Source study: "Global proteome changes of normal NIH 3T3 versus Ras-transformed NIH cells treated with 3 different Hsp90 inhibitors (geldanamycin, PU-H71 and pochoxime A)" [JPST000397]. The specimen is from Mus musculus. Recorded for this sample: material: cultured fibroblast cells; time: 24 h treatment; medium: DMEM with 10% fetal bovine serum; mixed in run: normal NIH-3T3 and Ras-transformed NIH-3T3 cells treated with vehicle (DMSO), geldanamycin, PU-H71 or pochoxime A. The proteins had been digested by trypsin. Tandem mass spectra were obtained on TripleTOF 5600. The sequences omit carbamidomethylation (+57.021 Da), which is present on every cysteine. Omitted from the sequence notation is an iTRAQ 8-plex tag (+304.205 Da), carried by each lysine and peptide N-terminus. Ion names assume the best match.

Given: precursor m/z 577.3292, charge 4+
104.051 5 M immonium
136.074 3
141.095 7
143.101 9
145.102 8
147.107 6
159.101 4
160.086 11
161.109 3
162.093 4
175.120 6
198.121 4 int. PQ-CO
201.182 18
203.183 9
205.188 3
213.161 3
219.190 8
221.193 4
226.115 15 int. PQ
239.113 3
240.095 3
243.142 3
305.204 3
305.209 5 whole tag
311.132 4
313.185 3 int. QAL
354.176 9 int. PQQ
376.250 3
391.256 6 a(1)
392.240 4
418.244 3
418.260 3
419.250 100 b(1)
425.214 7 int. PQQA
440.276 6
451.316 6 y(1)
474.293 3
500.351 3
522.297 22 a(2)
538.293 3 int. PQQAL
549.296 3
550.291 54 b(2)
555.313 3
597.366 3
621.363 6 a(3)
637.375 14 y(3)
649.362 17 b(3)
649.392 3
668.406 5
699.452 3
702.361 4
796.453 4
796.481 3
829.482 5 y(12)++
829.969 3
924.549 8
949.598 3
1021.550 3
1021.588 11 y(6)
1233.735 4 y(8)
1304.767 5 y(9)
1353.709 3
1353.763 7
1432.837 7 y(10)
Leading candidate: NMVPQQALVIRDGEK
Match confidence: 0.99
Modified residues: only the fixed ones
Elemental formula: C86[13C]14H172N28[15N]2O29S
Precursor mass error: -7.0 ppm
Bonds covered: 9 of 14
Source protein: Sodium/potassium-transporting ATPase subunit alpha-4 (Atp1a4, Q9WV27)
Taxon: Mus musculus
Precursor neutral mass: 2305.288 Da